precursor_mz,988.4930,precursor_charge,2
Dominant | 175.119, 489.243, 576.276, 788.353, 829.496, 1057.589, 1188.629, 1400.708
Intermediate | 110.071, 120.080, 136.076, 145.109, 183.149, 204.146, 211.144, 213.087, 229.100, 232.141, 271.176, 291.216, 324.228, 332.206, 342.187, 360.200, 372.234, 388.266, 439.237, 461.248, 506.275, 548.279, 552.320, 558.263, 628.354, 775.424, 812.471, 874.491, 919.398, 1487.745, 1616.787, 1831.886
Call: (itraq4)-SQESPDMPMPLLSMLR
Assignment confidence: 99%
Next best: none in contention
Modified residues: an iTRAQ 4-plex tag on the N-terminus; Chemical formula: C81[13C]3H142N21[15N]O26S3; Calculated monoisotopic mass: 1974.9699 Da; Intensity explained: 86%; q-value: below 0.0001; From protein: UBX domain-containing protein 11 (Ubxn11, Q9D572); Position in protein: 382-397; Precursor neutral mass: 1974.971 Da
Fragment assignments: y10 at 1188.629, b3 at 489.243, y9 at 1057.589, y1 at 175.119, b6 at 788.353, y12 at 1400.708, b4 at 576.276, y7 at 829.496, b2 at 360.200, cleaved tag at 145.109, a3 at 461.248, b1 at 232.141, y13 at 1487.745, b4-H2O at 558.263, internal PL at 211.144, a1 at 204.146, internal PL-CO at 183.149, internal PD at 213.087, b2-H2O at 342.187, internal PLL at 324.228, y7-NH3 at 812.471, a4 at 548.279, internal MP at 229.100, internal PMPL at 439.237, y4 at 506.275, b7 at 919.398, y2-NH3 at 271.176, a2 at 332.206, y14 at 1616.787, internal PMPLL at 552.320

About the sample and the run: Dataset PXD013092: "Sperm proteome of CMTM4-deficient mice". The analysed material came from Mus musculus. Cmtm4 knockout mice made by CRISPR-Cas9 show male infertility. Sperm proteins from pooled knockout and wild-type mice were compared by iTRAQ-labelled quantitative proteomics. The sample: material: sperm; itraq mix: Cmtm4 knockout and wild type. The digestion used trypsin. Instrument | Q Exactive.